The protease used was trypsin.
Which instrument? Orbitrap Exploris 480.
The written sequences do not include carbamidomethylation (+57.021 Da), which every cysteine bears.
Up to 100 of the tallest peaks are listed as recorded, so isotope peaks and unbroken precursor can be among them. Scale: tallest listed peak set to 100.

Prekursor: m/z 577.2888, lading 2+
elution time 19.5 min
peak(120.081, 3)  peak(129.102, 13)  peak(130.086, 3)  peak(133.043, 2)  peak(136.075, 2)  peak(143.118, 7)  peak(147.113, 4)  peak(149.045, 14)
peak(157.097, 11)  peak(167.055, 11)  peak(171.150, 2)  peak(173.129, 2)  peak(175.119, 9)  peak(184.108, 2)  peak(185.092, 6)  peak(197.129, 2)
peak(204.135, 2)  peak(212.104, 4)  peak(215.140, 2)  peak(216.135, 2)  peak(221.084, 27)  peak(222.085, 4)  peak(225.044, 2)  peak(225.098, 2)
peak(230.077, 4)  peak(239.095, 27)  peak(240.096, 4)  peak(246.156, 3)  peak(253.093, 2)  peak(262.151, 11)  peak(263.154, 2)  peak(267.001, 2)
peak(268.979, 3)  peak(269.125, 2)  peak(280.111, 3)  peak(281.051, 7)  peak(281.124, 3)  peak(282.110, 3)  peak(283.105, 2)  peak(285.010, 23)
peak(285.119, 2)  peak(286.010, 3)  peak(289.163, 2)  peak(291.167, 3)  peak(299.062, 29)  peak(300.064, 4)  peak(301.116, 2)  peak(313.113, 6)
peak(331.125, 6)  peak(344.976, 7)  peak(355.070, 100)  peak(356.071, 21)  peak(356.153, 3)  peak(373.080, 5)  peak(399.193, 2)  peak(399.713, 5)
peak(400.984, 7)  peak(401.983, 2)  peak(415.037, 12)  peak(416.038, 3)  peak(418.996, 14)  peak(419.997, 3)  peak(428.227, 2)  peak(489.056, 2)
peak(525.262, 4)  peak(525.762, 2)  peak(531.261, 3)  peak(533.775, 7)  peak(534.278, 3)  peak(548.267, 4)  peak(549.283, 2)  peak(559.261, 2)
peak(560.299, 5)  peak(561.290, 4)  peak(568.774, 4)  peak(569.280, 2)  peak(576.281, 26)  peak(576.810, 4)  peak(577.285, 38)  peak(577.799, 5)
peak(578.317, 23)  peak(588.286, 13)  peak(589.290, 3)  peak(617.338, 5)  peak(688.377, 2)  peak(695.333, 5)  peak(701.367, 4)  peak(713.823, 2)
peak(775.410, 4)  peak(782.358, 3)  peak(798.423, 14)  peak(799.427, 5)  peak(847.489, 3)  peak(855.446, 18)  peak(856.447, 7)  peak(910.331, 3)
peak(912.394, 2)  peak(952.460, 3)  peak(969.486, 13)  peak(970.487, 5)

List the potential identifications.
SPNGPLGNQNR
Estimated confidence: 99%

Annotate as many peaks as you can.
157.097 → a2+
175.119 → y1+
185.092 → b2+
269.125 → int. PNG
281.124 → b3-H2O+
282.110 → b3-NH3+
289.163 → y2+
356.153 → b4+
399.713 → y7++
428.227 → y8++
525.262 → y10-NH3++
525.762 → y10-NH3++ isotope
531.261 → y4+
533.775 → y10++
534.278 → y10++ isotope
568.774 → precursor-NH3++
569.280 → precursor-NH3++ isotope
588.286 → y5+
589.290 → y5+ isotope
701.367 → y6+
798.423 → y7+
799.427 → y7+ isotope
855.446 → y8+
856.447 → y8+ isotope
952.460 → y9-NH3+
969.486 → y9+
970.487 → y9+ isotope

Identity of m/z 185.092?
At m/z 185.092 the ion is b2+, which denotes the first 2 residues (SP), charge 1+.

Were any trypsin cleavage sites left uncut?
No, none.

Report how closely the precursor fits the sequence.
The calculated m/z comes out at 577.2891, for an error of -0.5 ppm.